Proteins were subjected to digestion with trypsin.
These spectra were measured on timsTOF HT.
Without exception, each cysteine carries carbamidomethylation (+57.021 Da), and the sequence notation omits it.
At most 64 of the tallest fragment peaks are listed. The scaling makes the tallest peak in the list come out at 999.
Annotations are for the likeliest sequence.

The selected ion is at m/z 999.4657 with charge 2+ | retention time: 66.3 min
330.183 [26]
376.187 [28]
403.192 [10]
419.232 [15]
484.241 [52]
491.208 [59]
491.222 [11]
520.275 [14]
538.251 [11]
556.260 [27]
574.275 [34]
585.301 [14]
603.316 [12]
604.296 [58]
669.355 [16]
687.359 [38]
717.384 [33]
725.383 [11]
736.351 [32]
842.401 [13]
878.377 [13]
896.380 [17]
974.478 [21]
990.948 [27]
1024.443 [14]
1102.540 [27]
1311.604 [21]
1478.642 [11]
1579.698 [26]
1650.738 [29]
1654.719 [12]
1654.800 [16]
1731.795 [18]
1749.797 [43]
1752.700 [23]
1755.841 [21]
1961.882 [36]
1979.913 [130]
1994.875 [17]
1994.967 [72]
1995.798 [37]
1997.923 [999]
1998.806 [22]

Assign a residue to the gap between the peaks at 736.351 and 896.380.
A residue mass of 160.031, that of cysteine (C) with carbamidomethylation, matches the observed gap of 160.029.

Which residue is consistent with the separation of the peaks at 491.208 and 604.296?
Gap of 113.088 observed, consistent with residue mass 113.084 for leucine or isoleucine (L/I).

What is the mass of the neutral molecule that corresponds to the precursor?
Using (m/z − 1.00728) × 2, the mass is 1996.917 Da.

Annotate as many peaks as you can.
330.183: b3-H2O, 376.187: y4, 419.232: b4, 491.208: y5, 520.275: b5, 603.316: b6-H2O, 604.296: y6, 717.384: y7, 736.351: b7, 878.377: b8-H2O, 896.380: b8, 974.478: y9, 990.948: precursor-NH3²⁺, 1024.443: b10, 1102.540: y11, 1478.642: y14, 1579.698: y15, 1650.738: y16, 1731.795: y17-H2O, 1749.797: y17, 1997.923: precursor

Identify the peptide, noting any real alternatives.
FTVATTDCGAEQLLDGN(deam)GK (highly likely)

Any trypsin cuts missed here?
Missed cleavages: none.

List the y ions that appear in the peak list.
y4, y5, y6, y7, y9, y11, y14, y15, y16 and y17.

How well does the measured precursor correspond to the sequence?
Theoretical m/z = 999.4597, thus error = +6.0 ppm.

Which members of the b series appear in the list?
b4, b5, b7, b8 and b10.